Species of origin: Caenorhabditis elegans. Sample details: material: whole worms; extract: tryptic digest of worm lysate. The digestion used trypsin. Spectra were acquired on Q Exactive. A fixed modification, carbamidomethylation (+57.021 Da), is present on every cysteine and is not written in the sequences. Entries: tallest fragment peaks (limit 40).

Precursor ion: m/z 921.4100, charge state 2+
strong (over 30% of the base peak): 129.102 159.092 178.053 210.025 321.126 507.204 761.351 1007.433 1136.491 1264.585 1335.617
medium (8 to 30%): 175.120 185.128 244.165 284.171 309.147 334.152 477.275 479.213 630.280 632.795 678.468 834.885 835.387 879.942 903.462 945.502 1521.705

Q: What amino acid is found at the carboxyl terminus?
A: R (arginine).

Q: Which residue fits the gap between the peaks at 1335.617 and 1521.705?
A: Observed 186.088, residue mass 186.079, matched to tryptophan (W).

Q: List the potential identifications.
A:
* (+42.01)-MFWAKEEEENSLMR	99%

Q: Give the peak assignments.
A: 175.120 (y1); 1007.433 (y8); 1136.491 (y9); 1264.585 (y10); 632.795 (y10(2+)); 1335.617 (y11); 1521.705 (y12); 761.351 (y12(2+)); 834.885 (y13(2+)); 321.126 (b2); 507.204 (b3); 835.387 (b6); 479.213 (a3); 334.152 (int(FW)); 159.092 (imm W)